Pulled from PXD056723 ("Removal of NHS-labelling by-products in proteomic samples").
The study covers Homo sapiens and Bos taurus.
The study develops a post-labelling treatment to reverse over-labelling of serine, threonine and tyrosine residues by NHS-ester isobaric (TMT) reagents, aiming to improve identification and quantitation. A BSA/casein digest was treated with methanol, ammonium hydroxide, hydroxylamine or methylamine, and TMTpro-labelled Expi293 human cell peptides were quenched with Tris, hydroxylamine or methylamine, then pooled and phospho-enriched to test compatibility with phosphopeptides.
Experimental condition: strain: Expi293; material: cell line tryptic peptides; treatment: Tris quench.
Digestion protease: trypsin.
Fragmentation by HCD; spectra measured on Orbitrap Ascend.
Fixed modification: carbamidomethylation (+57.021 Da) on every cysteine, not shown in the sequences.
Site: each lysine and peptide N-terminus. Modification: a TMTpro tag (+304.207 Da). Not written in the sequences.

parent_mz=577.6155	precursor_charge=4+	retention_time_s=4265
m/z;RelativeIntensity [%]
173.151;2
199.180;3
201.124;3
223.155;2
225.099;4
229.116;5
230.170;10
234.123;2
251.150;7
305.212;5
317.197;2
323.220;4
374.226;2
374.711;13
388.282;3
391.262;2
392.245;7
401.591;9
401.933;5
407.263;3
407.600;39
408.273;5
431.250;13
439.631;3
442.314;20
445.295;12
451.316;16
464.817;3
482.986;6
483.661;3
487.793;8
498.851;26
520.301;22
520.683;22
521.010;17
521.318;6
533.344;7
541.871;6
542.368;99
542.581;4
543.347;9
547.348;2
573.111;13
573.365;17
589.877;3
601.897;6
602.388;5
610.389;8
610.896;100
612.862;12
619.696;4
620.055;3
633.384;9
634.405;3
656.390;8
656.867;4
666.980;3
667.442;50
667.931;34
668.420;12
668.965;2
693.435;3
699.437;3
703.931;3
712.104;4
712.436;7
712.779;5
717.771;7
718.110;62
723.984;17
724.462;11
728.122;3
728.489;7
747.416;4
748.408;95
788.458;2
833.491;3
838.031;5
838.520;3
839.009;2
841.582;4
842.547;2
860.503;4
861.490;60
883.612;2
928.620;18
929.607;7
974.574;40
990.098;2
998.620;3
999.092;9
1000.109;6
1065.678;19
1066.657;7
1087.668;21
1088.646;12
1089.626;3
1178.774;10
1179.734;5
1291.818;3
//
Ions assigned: 451.316 y(1)+ +K; 883.612 y(2)+ +K; 442.314 y(2)++; 498.851 y(3)++ +L; 542.368 y(4)++ +S; 610.896 y(5)++ +H; 407.600 y(5)+++; 667.442 y(6)++ +I; 445.295 y(6)+++; 723.984 y(7)++ +I; 482.986 y(7)+++; 520.683 y(8)+++ +I; 838.031 y(9)++ +D; 392.245 b(1)+ +S; 520.301 b(2)+ +Q; 633.384 b(3)+ +L; 748.408 b(4)+ +D; 861.490 b(5)+ +I; 974.574 b(6)+ +I; 1087.668 b(7)+ +I; 612.862 b(8)++ +H; 601.897 y(5)-H2O++; 602.388 y(5)-NH3++; 573.111 p-H2O++++; 573.365 p-NH3++++; 223.155 IH-CO internal; 229.116 LD internal; 251.150 IH internal; 305.212 tag ion
First choice: SQLDIIIHSLKK - 99%
Modifications: only the fixed ones | Molecular formula: C87[13C]21H186N20[15N]6O27 | Bonds covered: 11 of 11 | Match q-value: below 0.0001 | Organism: Homo sapiens